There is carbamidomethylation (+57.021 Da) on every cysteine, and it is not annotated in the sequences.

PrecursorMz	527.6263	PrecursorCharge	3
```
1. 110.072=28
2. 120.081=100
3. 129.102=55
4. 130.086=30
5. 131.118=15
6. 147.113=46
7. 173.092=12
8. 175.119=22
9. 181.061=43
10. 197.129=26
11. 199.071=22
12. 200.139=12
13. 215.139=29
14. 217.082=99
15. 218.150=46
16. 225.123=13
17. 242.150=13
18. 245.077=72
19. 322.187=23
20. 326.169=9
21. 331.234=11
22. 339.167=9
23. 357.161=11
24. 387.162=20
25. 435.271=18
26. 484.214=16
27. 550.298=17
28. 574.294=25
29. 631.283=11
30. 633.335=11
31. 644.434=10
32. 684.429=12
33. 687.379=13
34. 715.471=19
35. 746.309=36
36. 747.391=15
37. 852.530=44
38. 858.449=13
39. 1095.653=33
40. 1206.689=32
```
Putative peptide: DELQSGVHALSIIAK
Estimated confidence: secure
Could also be: none close
Formula: C69H117N19O23
Mass error: +0.1 ppm
Cleavages seen: 8 of 14
Explained peaks:
```
1. 110.072=28 <imm H>
2. 120.081=100 <n/a>
3. 129.102=55 <y1-18>
4. 130.086=30 <y1-17>
5. 131.118=15 <n/a>
6. 147.113=46 <y1>
7. 173.092=12 <n/a>
8. 175.119=22 <n/a>
9. 181.061=43 <n/a>
10. 197.129=26 <n/a>
11. 199.071=22 <n/a>
12. 200.139=12 <y2-18>
13. 215.139=29 <n/a>
14. 217.082=99 <a2>
15. 218.150=46 <y2>
16. 225.123=13 <n/a>
17. 242.150=13 <internal-LQ>
18. 245.077=72 <b2>
19. 322.187=23 <internal-HAL>
20. 326.169=9 <n/a>
21. 331.234=11 <y3>
22. 339.167=9 <n/a>
23. 357.161=11 <n/a>
24. 387.162=20 <n/a>
25. 435.271=18 <n/a>
26. 484.214=16 <n/a>
27. 550.298=17 <n/a>
28. 574.294=25 <n/a>
29. 631.283=11 <n/a>
30. 633.335=11 <n/a>
31. 644.434=10 <y6>
32. 684.429=12 <n/a>
33. 687.379=13 <n/a>
34. 715.471=19 <y7>
35. 746.309=36 <n/a>
36. 747.391=15 <n/a>
37. 852.530=44 <y8>
38. 858.449=13 <n/a>
39. 1095.653=33 <y11>
40. 1206.689=32 <y12-17>
```

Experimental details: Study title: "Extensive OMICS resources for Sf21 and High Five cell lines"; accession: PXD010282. Species in the dataset: Spodoptera frugiperda and Trichoplusia ni. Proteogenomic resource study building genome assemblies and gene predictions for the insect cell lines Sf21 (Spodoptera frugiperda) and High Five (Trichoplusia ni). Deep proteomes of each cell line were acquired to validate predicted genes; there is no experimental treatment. Recorded for this sample: strain: Sf21; material: cells; extract: tryptic peptides, high pH reversed-phase prefractionated; method: MaxQuant Andromeda peak list, HCD FTMS. Digest: trypsin. Fragment m/z values are singly charged equivalents where a charge could be assigned, and as recorded otherwise.